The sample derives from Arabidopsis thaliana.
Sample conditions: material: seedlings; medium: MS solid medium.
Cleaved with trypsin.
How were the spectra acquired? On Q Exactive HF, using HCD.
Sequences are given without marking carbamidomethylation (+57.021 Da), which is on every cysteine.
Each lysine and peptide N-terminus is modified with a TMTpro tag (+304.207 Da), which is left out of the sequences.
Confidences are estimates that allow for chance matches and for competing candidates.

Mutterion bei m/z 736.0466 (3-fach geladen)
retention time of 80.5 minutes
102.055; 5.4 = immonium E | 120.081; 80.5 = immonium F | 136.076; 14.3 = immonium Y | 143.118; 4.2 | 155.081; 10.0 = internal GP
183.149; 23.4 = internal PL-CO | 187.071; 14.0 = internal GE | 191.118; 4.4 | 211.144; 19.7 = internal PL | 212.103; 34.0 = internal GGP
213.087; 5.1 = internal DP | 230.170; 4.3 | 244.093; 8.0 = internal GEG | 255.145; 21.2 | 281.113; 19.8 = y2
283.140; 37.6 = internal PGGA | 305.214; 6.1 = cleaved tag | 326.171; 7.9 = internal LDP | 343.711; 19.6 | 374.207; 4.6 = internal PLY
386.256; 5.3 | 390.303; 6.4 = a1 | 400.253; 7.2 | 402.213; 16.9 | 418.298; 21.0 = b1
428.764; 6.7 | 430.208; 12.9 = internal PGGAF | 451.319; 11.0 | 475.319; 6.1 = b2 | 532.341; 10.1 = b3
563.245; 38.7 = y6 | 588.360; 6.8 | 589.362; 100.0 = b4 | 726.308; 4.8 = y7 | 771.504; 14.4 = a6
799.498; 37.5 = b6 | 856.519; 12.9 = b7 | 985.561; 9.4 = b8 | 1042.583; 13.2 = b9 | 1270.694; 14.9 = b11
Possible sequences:
  IGGGPLGEGLDPLYPGGAFD (prob. 99%)
Modifications: only the fixed ones
Theoretical neutral mass: 2205.1278 Da
Mass error: -4.5 ppm
Matched intensity: 85%
Cleavages seen: 12 of 19
Termini: one end was not made by the enzyme
Order taken from the database: P5-L6, L10-D11, P12-L13, P15-A18, F19-D20